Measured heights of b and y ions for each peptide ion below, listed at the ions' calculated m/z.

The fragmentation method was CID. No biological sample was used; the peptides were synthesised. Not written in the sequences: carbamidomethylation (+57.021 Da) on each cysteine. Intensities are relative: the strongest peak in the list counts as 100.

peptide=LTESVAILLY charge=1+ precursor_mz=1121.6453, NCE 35
344.182	1	b3
408.249	1	y3
431.214	1	b4
521.333	1	y4
530.282	1	b5
592.370	2	y5
601.319	6	b6
691.439	1	y6
714.403	26	b7
778.471	1	y7
827.487	62	b8
907.513	1	y8
940.571	100	b9

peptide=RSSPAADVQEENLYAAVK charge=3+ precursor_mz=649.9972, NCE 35
244.140	1	b2
246.181	5	y2
276.163	1	y5^2
285.653	1	b6^2
317.218	9	y3
331.172	1	b3
343.167	4	b7^2
388.255	14	y4
392.701	21	b8^2
428.225	1	b4
454.248	2	y8^2
456.730	5	b9^2
499.262	5	b5
518.769	7	y9^2
521.252	17	b10^2
551.319	17	y5
570.299	5	b6
582.798	10	y10^2
585.773	7	b11^2
632.333	9	y11^2
642.794	2	b12^2
664.403	4	y6
685.326	26	b7
699.336	30	b13^2
725.365	1	y13^2
778.446	10	y7
780.868	24	b14^2
784.395	15	b8
809.410	1	y15^2
816.387	22	b15^2
851.905	39	b16^2
852.926	6	y16^2
896.442	1	y17^2
901.439	100	b17^2
907.488	15	y8
912.453	7	b9
1036.531	13	y9
1041.496	1	b10
1164.589	8	y10
1170.539	1	b11
1263.658	1	y11
1284.582	1	b12
1378.685	1	y12
1397.666	1	b13
1449.722	1	y13

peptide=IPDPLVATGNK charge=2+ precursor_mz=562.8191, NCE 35
211.144	3	b2
261.156	1	y2
295.169	1	y6^2
318.177	2	y3
326.171	14	b3
351.711	1	y7^2
400.237	11	y8^2
419.225	4	y4
423.224	3	b4
457.751	6	y9^2
490.262	12	y5
506.277	100	y10^2
536.308	2	b5
589.330	6	y6
635.376	4	b6
702.414	2	y7
706.413	2	b7
799.467	48	y8
807.461	1	b8
864.483	1	b9
914.494	23	y9
978.525	1	b10
1011.547	11	y10

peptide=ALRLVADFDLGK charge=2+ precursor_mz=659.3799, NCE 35
204.134	9	y2
317.218	42	y3
341.230	4	b3
370.227	1	b7^2
383.193	1	y7^2
432.245	6	y4
443.761	1	b8^2
454.314	2	b4
489.269	1	y9^2
501.274	2	b9^2
553.382	10	b5
557.816	1	b10^2
567.319	2	y10^2
579.314	52	y5
586.327	1	b11^2
623.861	1	y11^2
624.419	9	b6
694.341	5	y6
739.446	79	b7
765.378	10	y7
864.446	5	y8
886.515	9	b8
977.530	6	y9
1001.541	100	b9
1114.625	33	b10
1133.631	1	y10
1171.647	20	b11

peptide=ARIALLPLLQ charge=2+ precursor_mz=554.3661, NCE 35
228.146	1	b2
260.160	14	y2
263.179	1	b5^2
341.230	1	b3
368.247	2	b7^2
373.245	1	y3
412.267	2	b4
424.789	7	b8^2
470.297	100	y4
481.331	36	b9^2
518.847	1	y9^2
525.351	18	b5
583.381	18	y5
638.435	100	b6
696.465	2	y6
735.488	1	b7
767.503	1	y7
848.572	28	b8
880.587	1	y8
961.656	55	b9

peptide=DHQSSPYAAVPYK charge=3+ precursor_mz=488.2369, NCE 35
147.113	1	y1
191.079	1	b3^2
204.118	1	y3^2
253.652	3	y4^2
278.112	3	b5^2
289.171	3	y5^2
310.176	1	y2
324.689	30	y6^2
326.638	25	b6^2
381.152	2	b3
406.221	1	y7^2
407.229	69	y3
408.170	74	b7^2
443.688	86	b8^2
454.747	88	y8^2
468.184	5	b4
479.207	88	b9^2
498.263	2	y9^2
506.297	47	y4
528.741	63	b10^2
555.216	53	b5
577.267	92	b11^2
577.334	92	y5
648.372	100	y6
652.269	12	b6
658.799	5	b12^2
674.338	3	y12^2
811.435	15	y7
815.332	27	b7
886.369	6	b8
908.488	6	y8
957.406	10	b9
1056.474	1	b10
1153.527	1	b11

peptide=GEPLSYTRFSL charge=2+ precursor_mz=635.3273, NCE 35
187.071	1	b2
219.134	1	y2
284.124	1	b3
312.179	1	y5^2
366.202	2	y3
397.208	2	b4
452.730	1	b8^2
484.240	4	b5
522.303	3	y4
526.264	1	b9^2
542.295	100	y9^2
569.780	18	b10^2
606.817	1	y10^2
623.351	5	y5
647.304	1	b6
748.351	1	b7
786.414	6	y6
873.446	9	y7
904.452	4	b8
986.531	1	y8
1051.521	4	b9
1083.583	3	y9
1138.553	1	b10
1212.626	1	y10

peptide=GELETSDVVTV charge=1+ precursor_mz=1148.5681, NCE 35
417.271	1	y4
429.198	1	b4
530.246	2	b5
532.298	2	y5
617.278	1	b6
619.330	1	y6
720.377	2	y7
732.305	6	b7
831.373	46	b8
849.420	1	y8
930.441	100	b9
962.504	2	y9
1031.489	45	b10
1091.547	1	y10

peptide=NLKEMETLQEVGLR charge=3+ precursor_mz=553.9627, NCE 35
173.116	1	y3^2
175.119	8	y1
228.134	6	b2
243.140	3	b4^2
287.171	2	y5^2
288.203	15	y2
345.224	77	y3
351.201	24	y6^2
356.229	6	b3
373.181	3	b6^2
407.743	15	y7^2
423.705	11	b7^2
444.293	62	y4
458.267	11	y8^2
480.247	49	b8^2
485.272	4	b4
522.788	12	y9^2
544.276	100	b9^2
573.336	74	y5
588.308	3	y10^2
608.798	79	b10^2
616.312	15	b5
652.829	4	y11^2
658.332	60	b11^2
686.842	18	b12^2
701.394	89	y6
716.877	15	y12^2
743.385	21	b13^2
745.355	21	b6
814.478	5	y7
846.403	30	b7
915.526	2	y8
959.487	18	b8
1044.568	1	y9
1087.545	2	b9
1216.588	1	b10

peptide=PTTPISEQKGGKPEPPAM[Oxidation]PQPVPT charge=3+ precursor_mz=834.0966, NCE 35
300.155	1	b3
316.187	1	y3
413.239	1	y4
510.292	1	b5
520.275	1	b10^2
541.298	1	y5
548.785	1	b11^2
597.324	1	b6
612.833	1	b12^2
638.351	2	y6
661.359	1	b13^2
702.863	1	y13^2
725.880	2	b14^2
726.367	3	b7
731.374	1	y14^2
759.885	1	y15^2
774.407	1	b15^2
785.386	1	y7
822.933	1	b16^2
854.425	1	b8
856.423	1	y8
858.452	1	b17^2
887.961	1	y17^2
931.969	8	b18^2
952.483	1	y18^2
953.476	1	y9
980.496	1	b19^2
982.520	1	b9
995.999	1	y19^2
1039.542	1	b10
1044.525	10	b20^2
1050.529	2	y10
1052.541	1	y20^2
1093.052	1	b21^2
1096.563	1	b11
1101.067	7	y21^2
1142.586	100	b22^2
1151.591	3	y22^2
1179.571	1	y11
1202.115	1	y23^2
1224.658	1	b12
1276.624	1	y12
1321.711	1	b13
1404.719	1	y13
1450.754	1	b14
1461.741	1	y14
1518.762	1	y15
1774.916	1	y17

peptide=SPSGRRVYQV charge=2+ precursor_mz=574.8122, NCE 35
185.092	5	b2
243.127	1	b5^2
246.145	6	y2
272.124	4	b3
321.178	12	b6^2
329.146	4	b4
370.712	7	b7^2
409.208	5	y3
410.743	2	y6^2
439.254	29	y7^2
452.243	34	b8^2
482.770	11	y8^2
485.247	12	b5
508.277	47	y4
516.273	100	b9^2
531.296	12	y9^2
641.348	3	b6
664.378	13	y5
740.416	1	b7
820.479	1	y6
877.500	1	y7
903.480	1	b8
964.532	1	y8
1031.538	1	b9
1061.585	1	y9

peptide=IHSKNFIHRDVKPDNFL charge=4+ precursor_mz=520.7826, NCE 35
156.097	1	b4^3
243.134	1	b6^3
251.150	24	b2
279.170	7	y2
280.829	1	b7^3
290.664	1	b5^2
326.515	1	b8^3
338.182	1	b3
364.198	4	b6^2
367.198	1	y6^2
378.549	1	b9^3
393.213	2	y3
414.219	2	y10^3
416.891	7	b10^3
420.740	10	b7^2
451.914	1	y11^3
466.277	8	b4
474.245	4	y8^2
489.269	7	b8^2
492.613	58	b12^3
500.937	8	y12^3
538.951	2	y13^3
552.296	4	y9^2
563.306	16	b14^3
567.320	10	b9^2
580.320	4	b5
581.649	4	y14^3
601.320	36	b15^3
605.293	18	y5
610.660	100	y15^3
620.825	19	y10^2
624.833	12	b10^2
674.368	13	b11^2
677.367	9	y11^2
727.389	2	b6
733.388	2	y6
738.415	4	b12^2
750.902	6	y12^2
786.942	1	b13^2
807.923	4	y13^2
832.456	3	y7
840.473	3	b7
844.455	2	b14^2
901.476	1	b15^2
915.487	1	y15^2
947.483	1	y8
977.532	1	b8
1103.584	1	y9
1240.643	1	y10
1347.728	1	b11

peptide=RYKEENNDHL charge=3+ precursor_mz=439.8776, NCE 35
132.102	3	y1
224.637	1	b3^2
269.161	8	y2
289.158	6	b4^2
306.640	2	y5^2
320.172	8	b2
353.680	7	b5^2
371.162	2	y6^2
384.188	3	y3
410.701	3	b6^2
435.683	1	y7^2
448.267	5	b3
467.723	3	b7^2
498.231	6	y4
525.236	42	b8^2
577.309	5	b4
581.262	2	y9^2
593.765	100	b9^2
612.274	8	y5
706.352	2	b5
741.316	3	y6
820.395	1	b6
870.359	1	y7
934.438	1	b7
1049.465	1	b8